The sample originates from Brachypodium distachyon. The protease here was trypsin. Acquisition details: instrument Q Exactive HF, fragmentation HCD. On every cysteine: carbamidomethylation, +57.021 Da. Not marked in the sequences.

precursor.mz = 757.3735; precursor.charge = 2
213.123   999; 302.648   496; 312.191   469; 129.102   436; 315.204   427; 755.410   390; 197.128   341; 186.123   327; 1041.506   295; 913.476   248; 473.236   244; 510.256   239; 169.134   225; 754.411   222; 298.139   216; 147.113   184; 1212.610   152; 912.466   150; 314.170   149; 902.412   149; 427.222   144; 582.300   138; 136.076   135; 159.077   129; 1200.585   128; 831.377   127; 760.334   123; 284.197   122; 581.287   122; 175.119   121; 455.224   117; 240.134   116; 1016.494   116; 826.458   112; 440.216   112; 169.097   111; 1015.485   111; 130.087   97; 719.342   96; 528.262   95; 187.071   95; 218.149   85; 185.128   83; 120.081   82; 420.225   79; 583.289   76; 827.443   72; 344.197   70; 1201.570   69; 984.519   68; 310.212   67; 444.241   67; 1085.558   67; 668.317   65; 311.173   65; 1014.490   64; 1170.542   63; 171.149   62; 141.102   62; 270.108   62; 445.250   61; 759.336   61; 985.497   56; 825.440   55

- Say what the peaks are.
  - 147.113: y1 +K
- 420.225: y3 +CL
- 583.289: y4 +Y
- 1041.506: y8
- 1170.542: y9 +E
- 159.077: b2 +SA
- 344.197: b4 +GK
- 473.236: b5 +E
- 129.102: y1-H2O
- 130.087: y1-NH3
- 455.224: b5-H2O
- 120.081: imm(F)
- 136.076: imm(Y)

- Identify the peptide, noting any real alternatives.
  SAGKEPDVFYCLK
Conf.: confident

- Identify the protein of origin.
  Alanine aminotransferase 2 (BRADI_1g59220v3, A0A2K2DSF5), residues 407 to 419 (shared; other genes: 1).

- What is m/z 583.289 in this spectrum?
  The ion y4 gives the peak at m/z 583.289; it corresponds to the last 4 residues (YCLK), charge 1+.